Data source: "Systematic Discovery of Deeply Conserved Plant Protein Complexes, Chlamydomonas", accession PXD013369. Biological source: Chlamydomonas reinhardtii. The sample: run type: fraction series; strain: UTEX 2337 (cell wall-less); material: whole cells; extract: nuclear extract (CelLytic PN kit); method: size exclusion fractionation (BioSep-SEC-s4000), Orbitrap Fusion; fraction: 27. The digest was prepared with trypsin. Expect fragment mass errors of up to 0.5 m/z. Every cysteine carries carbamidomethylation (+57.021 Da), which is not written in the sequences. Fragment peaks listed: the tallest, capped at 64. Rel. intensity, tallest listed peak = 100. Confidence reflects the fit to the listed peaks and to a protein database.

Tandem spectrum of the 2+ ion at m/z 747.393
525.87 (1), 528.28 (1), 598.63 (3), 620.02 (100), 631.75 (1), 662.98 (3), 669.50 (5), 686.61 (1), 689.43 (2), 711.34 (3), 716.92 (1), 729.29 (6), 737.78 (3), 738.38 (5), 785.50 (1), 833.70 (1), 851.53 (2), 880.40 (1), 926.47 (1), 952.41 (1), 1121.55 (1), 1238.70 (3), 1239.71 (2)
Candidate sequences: {"GVVPPCVAADPAAAAK": "strong, 90%"}
Explained intensity: 78%; Source protein: Splicing factor 3a, subunit 3 (CHLRE_06g297750v5, A0A2K3DQQ7); Residues: 339-354; Protein's organism: Chlamydomonas reinhardtii; Order taken from the database: G1-V2, P4-A9, D10-K16
Fragment matches: y13(2+) 620.02, y14(2+) 669.50, precursor-H2O(2+) 738.38, b9 851.53, y13 1238.70, y13+i 1239.71